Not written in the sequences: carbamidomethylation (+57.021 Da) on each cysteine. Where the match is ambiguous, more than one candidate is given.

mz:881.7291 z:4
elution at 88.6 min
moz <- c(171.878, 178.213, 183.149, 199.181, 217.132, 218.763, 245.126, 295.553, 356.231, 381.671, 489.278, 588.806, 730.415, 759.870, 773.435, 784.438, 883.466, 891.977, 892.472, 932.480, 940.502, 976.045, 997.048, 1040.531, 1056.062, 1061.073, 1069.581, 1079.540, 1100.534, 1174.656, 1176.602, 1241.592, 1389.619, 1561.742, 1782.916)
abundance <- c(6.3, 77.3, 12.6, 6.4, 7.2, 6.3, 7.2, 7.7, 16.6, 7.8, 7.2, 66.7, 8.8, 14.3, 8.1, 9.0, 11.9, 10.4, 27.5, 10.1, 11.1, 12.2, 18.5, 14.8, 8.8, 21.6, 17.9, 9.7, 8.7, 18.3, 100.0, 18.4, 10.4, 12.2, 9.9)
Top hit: K[+114.0429]LPPLPSLTSQPHQVLASEPIPFSDLQQVSR (possible, 60%)
Observed mass: 3522.887 Da
Fragment ions:
y4 489.28
y6 730.42
y8 932.48
y9 1079.54
y10 1176.60
y10^2 588.81
b2 356.23
b19^2 1069.58
b21^2 1174.66
y2-NH3 245.13
b19-NH3^2 1061.07

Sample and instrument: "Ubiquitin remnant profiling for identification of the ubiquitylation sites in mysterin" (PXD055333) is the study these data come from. The analysed material came from Homo sapiens. Experimental condition: strain: HEK293T; material: cells; extract: K-ε-GG ubiquitin remnant peptide enrichment. Enzymatic digestion was performed using trypsin. The peptide ions were fragmented by HCD; the mass spectrometer was Orbitrap Fusion Lumos.